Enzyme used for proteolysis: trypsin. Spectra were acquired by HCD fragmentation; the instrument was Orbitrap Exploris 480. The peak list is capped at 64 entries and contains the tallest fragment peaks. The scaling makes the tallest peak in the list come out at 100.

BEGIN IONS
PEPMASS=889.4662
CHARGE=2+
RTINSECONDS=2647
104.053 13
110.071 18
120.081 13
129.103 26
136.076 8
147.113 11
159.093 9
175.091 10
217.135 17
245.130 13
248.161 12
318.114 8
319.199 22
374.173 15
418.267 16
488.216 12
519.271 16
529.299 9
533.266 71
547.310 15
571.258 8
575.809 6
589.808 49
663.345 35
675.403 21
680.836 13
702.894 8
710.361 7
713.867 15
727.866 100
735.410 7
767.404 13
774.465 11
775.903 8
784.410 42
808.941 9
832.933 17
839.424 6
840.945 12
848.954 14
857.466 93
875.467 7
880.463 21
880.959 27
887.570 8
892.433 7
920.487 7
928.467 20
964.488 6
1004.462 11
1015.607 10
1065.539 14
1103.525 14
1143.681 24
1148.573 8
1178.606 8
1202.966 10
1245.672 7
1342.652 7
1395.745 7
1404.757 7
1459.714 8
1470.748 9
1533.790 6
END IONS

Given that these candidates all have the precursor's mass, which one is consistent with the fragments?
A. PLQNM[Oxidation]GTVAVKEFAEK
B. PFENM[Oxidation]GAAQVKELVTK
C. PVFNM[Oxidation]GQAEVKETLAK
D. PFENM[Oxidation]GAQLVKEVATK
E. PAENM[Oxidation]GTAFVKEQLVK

Choice D (PFENM[Oxidation]GAQLVKEVATK).

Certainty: almost certain
Identified fragments: immonium M 104.053, immonium F 120.081, y1-H2O 129.103, y1 147.113, a2 217.135, b2 245.130, y2 248.161, y3 319.199, b3 374.173, y4 418.267, b4 488.216, y5-H2O 529.299, y5 547.310, y6 675.403, b12++ 680.836, y14++ 767.404, y15-CH4SO++ 808.941, y15++ 840.945, p-CH4SO++ 857.466, p-H2O++ 880.463, p-NH3++ 880.959, y8 887.570, b9 1004.462, y9 1015.607, b10 1103.525, y11 1143.681, b12-H2O 1342.652, y13 1404.757, b13 1459.714, y14 1533.790